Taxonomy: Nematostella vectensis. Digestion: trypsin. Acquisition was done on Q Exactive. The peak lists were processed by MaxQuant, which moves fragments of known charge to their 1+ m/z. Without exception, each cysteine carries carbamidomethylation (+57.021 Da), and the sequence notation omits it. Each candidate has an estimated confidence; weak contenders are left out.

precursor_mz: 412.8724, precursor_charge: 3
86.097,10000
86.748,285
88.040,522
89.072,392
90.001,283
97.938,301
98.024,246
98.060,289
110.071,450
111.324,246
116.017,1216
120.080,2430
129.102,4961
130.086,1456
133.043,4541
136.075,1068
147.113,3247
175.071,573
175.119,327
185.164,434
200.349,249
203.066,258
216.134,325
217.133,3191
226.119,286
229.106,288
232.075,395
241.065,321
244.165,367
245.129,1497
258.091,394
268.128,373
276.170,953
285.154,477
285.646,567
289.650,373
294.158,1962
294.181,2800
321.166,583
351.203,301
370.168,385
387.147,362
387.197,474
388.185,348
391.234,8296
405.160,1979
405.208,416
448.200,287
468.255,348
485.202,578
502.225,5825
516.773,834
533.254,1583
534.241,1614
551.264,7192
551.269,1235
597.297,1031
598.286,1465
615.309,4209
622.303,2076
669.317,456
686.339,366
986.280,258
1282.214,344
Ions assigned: y1 +K at 147.113; y2 +F at 294.181; y3 +P at 391.234; y4 +C at 551.264; y5 +A at 622.303; b2 +DS at 203.066; b4 +KG at 388.185; b5 +N at 502.225; b6 +L at 615.309; y1-H2O at 129.102; y1-NH3 at 130.086; y2-H2O at 276.170; y4-H2O at 533.254; y4-NH3 at 534.241; b4-H2O at 370.168; b5-NH3 at 485.202; b6-H2O at 597.297; b6-NH3 at 598.286; b7-NH3 at 669.317; a1 at 88.040; a2 at 175.071; SK internal at 216.134; PF-CO internal at 217.133; AC internal at 232.075; PF internal at 245.129; CP internal at 258.091; GNL internal at 285.154; SKGN internal at 387.197; CPF internal at 405.160; imm. L/I at 86.097; imm. F at 120.080; imm. C(cam) at 133.043
Proposed peptide: DSKGNLACPFK, probability 99%
Modified residues: only the fixed ones | Calculated mass: 1235.5969 Da | Order taken from the database: D1-S2, K3-G4